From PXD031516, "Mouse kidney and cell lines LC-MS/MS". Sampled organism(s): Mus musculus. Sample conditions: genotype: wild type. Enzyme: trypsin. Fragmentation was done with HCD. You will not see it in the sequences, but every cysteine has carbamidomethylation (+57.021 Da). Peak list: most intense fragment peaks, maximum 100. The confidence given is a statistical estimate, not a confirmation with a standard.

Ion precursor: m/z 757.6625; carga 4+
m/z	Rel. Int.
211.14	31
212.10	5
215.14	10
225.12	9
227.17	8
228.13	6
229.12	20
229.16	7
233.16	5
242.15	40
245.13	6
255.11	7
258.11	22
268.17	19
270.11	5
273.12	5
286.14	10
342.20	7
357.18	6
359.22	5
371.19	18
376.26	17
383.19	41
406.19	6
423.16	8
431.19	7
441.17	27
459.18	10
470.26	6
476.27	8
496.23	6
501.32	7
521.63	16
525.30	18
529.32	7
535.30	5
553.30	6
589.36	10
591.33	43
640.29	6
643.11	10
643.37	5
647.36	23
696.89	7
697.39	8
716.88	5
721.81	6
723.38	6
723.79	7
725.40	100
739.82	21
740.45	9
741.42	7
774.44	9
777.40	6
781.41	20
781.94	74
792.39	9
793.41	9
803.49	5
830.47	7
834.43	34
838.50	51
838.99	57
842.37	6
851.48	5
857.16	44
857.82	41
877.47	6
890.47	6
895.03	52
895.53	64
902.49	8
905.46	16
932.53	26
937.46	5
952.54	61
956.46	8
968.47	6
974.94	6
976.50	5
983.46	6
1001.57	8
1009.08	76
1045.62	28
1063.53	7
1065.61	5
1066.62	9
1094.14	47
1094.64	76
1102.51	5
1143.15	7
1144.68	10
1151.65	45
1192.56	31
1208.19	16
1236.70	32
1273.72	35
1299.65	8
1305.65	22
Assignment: GEAGGSPGLDGLLDLLLGVHQELSSAPLRR [0.99]
Modifications: none
Chemical formula: C131H219N39O43
Calculated monoisotopic mass: 3026.6149 Da
Protein: Serine/threonine-protein kinase MRCK gamma (Cdc42bpg, Q80UW5)
Location: 14-43
Measured neutral mass: 3026.621 Da
Residues whose order the peaks leave open: G1-A3, G4-S6, G11-L12, H20-R30
Ion assignments: 647.36 y11^2, 696.89 y12^2, 725.40 y13^2, 781.94 y14^2, 521.63 y14^3, 838.50 y15^2, 895.03 y16^2, 952.54 y17^2, 1009.08 y18^2, 1094.14 y20^2, 1151.65 y21^2, 1208.19 y22^2, 1236.70 y23^2, 857.16 y24^3, 258.11 b3, 459.18 b6, 716.88 y13-NH3^2, 1143.15 y21-NH3^2, 441.17 b6-H2O, 431.19 a6, 268.17 internal-PGL, 273.12 internal-AGGS, 286.14 internal-GLD, 342.20 internal-LLD, 371.19 internal-QEL, 383.19 internal-PGLD, 553.30 internal-PGLDGL, 895.53 y16^2+i, 1094.64 y20^2+i